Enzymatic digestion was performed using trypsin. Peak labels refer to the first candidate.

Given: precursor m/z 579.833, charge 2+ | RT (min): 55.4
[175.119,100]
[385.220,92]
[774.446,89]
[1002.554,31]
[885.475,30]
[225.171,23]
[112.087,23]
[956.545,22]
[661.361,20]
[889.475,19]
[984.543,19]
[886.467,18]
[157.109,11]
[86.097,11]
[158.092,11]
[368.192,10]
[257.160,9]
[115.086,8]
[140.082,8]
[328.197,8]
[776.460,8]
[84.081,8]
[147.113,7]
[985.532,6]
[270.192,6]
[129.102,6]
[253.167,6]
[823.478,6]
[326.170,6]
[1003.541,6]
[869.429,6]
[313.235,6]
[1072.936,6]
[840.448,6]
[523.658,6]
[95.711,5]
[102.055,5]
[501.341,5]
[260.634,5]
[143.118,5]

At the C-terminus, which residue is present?
Arginine, R.

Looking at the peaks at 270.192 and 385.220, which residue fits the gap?
The residue matching the gap of 115.028 is aspartate (D), residue mass 115.027.

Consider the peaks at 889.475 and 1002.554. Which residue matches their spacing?
The step is 113.079; leucine or isoleucine (L/I) has residue mass 113.084 and matches it.

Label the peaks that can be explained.
175.119,y1
661.361,y7
774.446,y8
889.475,y9
1002.554,y10
270.192,b2
385.220,b3
885.475,b9
984.543,b10
157.109,y1-18
158.092,y1-17
257.160,y2-17
328.197,y3-17
985.532,y10-17
253.167,b2-17
368.192,b3-17
956.545,a10
86.097,imm(L/I)
112.087,imm(R-17)

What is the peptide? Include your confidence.
RLDIASGTAVR
Certainty: secure, 99%
Lower-ranked matches: none

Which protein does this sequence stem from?
Urease subunit alpha (ureA, P14916, Helicobacter pylori), residues 165 to 175.